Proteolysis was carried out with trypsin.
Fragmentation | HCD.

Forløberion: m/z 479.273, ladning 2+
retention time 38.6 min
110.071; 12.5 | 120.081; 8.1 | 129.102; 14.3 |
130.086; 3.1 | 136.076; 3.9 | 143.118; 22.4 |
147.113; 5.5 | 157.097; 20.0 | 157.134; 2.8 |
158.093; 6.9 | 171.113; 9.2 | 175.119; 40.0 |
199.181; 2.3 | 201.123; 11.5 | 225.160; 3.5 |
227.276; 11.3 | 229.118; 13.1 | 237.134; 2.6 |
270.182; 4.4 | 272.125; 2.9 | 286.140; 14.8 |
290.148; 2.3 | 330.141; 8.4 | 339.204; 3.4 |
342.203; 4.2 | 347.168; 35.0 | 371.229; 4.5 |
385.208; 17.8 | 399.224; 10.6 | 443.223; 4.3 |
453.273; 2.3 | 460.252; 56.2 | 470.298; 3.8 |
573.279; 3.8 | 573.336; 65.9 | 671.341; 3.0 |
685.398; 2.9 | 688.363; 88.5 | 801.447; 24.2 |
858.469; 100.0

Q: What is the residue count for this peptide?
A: Its length is 9 residues.

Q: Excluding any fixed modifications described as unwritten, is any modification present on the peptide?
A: No, none.

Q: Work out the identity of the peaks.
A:
y1 175.12
y2 290.15
y3 347.17
y4 460.25
y5 573.34
y6 688.36
y7 801.45
y8 858.47
b2 157.10
b3 270.18
b4 385.21
y1-NH3 158.09
y3-NH3 330.14
y4-NH3 443.22
y6-NH3 671.34
a2 129.10
int(GL-CO) 143.12
int(GL) 171.11
int(LD-CO) 201.12
int(LD) 229.12
int(GLD) 286.14
int(LDI) 342.20
int(GLDI) 399.22

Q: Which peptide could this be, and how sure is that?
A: VGLDIIGDR [firm]

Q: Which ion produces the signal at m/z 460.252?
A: Ion y4 is the peak at m/z 460.252: the last 4 residues (IGDR), charge 1+.

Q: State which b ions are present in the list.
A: b2, b3 and b4.